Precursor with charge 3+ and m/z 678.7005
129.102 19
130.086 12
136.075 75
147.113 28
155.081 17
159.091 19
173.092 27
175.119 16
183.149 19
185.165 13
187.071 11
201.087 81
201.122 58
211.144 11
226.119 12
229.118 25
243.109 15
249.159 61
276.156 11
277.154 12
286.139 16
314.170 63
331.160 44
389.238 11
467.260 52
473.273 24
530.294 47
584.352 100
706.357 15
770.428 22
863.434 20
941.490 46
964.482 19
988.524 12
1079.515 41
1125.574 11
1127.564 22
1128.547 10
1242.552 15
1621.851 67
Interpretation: AEIVPISAQHGTNLDVLEK (confidence 99%)
Chemical formula: C89H148N24O30 | Error: +0.2 ppm | Explained intensity: 30% | Cleavages seen: 9 of 18 | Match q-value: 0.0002 | Precursor neutral mass: 2033.080 Da | Residues whose order the peaks leave open: A1-E2, P5-I6, S7-Q9, G11-V16
Matched peaks:
129.102 19 y1-H2O+
130.086 12 y1-NH3+
136.075 75 none
147.113 28 y1+
155.081 17 none
159.091 19 none
173.092 27 a2+
175.119 16 none
183.149 19 none
185.165 13 none
187.071 11 none
201.087 81 b2+
201.122 58 none
211.144 11 none
226.119 12 none
229.118 25 none
243.109 15 none
249.159 61 none
276.156 11 y2+
277.154 12 none
286.139 16 none
314.170 63 b3+
331.160 44 none
389.238 11 y3+
467.260 52 none
473.273 24 none
530.294 47 none
584.352 100 none
706.357 15 y13++
770.428 22 none
863.434 20 none
941.490 46 none
964.482 19 none
988.524 12 y9+
1079.515 41 none
1125.574 11 y10+
1127.564 22 none
1128.547 10 none
1242.552 15 none
1621.851 67 y15+

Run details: Protein digestion was performed with trypsin. The measurements were made on Orbitrap Fusion. The peak lists were processed by MaxQuant, which moves fragments of known charge to their 1+ m/z.